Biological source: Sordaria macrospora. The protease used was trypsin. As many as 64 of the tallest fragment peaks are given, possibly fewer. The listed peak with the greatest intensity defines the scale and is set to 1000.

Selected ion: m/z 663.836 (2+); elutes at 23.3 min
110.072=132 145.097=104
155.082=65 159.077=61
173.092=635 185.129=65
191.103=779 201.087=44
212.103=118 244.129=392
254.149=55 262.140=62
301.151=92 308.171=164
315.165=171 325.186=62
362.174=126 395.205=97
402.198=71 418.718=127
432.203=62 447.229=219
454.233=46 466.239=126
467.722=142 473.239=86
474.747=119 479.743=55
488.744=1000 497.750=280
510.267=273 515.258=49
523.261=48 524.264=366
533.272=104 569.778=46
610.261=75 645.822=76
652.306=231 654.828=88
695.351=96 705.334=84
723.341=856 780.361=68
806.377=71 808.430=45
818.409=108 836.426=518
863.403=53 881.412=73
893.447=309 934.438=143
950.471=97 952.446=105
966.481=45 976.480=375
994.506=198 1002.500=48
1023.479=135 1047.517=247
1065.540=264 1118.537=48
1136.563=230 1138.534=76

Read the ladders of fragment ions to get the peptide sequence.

The uncharged mass of the precursor at m/z 663.836 (2+) is 1325.657 Da.

Series: b; read from: N-terminus; start: a proton (1.007):
b ion 308.171: +307.164 = an unread stretch
b ion 395.205: +87.034 = S
b ion 466.239: +71.034 = A
b ion 523.261: +57.022 = G
b ion 652.306: +129.045 = E
b ion 723.341: +71.035 = A
b ion 836.426: +113.085 = L/I
b ion 893.447: +57.021 = G
b ion 994.506: +101.059 = T
b ion 1065.540: +71.034 = A
b ion 1136.563: +71.023 = A
From the last b ion up to MH+ less water: 172.09 = a gap consistent with A + T

What the steps support is [307.164 Da]SAGEALGTAA[172.09 Da]; they leave the rest open. Read L as L or I.

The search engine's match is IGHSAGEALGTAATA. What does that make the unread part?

307.164: IGH, 307.164 by calculation
172.09: TA, 172.085 by calculation
The whole peptide comes to 1325.658 Da, against 1325.657 measured.

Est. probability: 99%
Peak annotations:
mz,ion
110.072,Imm-H
159.077,internal SA
173.092,y2-H2O+
185.129,internal AL
191.103,y2+
201.087,internal EA
244.129,y3-H2O+
262.140,y3+
301.151,internal GTAA
308.171,b3+
315.165,y4-H2O+
362.174,b8++
395.205,b4+
418.718,b9++
447.229,b10++
466.239,b5+
473.239,y6-H2O+
488.744,b11-H2O++
497.750,b11++
523.261,b6+
524.264,b12-H2O++
533.272,b12++
569.778,y13-H2O++
652.306,b7+
654.828,p-H2O++
695.351,a8+
705.334,b8-H2O+
723.341,b8+
808.430,a9+
818.409,b9-H2O+
836.426,b9+
893.447,b10+
976.480,b11-H2O+
994.506,b11+
1047.517,b12-H2O+
1065.540,b12+
1136.563,b13+
1138.534,y13-H2O+